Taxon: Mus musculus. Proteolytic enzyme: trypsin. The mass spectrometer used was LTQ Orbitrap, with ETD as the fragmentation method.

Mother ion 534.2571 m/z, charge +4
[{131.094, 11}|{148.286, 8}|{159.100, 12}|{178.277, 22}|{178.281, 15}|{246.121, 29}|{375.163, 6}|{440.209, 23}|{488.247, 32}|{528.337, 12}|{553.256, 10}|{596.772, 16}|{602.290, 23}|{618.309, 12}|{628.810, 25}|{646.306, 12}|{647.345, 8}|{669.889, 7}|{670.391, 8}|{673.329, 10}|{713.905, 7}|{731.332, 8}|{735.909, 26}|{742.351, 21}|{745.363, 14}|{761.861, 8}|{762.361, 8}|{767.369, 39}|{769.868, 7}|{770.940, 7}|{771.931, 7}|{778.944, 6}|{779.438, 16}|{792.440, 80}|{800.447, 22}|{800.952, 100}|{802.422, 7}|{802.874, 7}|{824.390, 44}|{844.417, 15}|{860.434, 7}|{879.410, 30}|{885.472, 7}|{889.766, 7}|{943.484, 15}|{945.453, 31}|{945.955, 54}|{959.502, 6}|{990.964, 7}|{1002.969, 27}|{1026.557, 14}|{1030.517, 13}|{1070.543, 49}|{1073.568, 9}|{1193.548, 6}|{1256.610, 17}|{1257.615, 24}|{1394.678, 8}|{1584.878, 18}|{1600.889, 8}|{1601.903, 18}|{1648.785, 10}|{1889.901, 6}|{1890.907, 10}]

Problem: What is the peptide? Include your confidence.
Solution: HTYPPEHEPSVLENLEDK, probability 99%

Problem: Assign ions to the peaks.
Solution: 618.309 y5, 860.434 y7, 959.502 y8, 131.094 z1, 246.121 z2, 375.163 z3, 488.247 z4, 602.290 z5, 731.332 z6, 844.417 z7, 943.484 z8, 1030.517 z9, 1256.610 z11, 628.810 z11^2+, 761.861 z13^2+, 990.964 z17^2+, 742.351 c6, 879.410 c7, 440.209 c7^2+, 553.256 c9^2+, 596.772 c10^2+, 646.306 c11^2+, 767.369 c13^2+, 824.390 c14^2+, 1889.901 c16, 945.453 c16^2+, 1002.969 c17^2+, 1257.615 z11+H, 1394.678 z12+H, 762.361 z13^2+ M+1, 945.955 c16^2+ M+1, 1890.907 c16 M+1

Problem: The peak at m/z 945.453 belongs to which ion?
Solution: At m/z 945.453 the ion is c16^2+, which denotes the first 16 residues (HTYPPEHEPSVLENLE), charge 2+.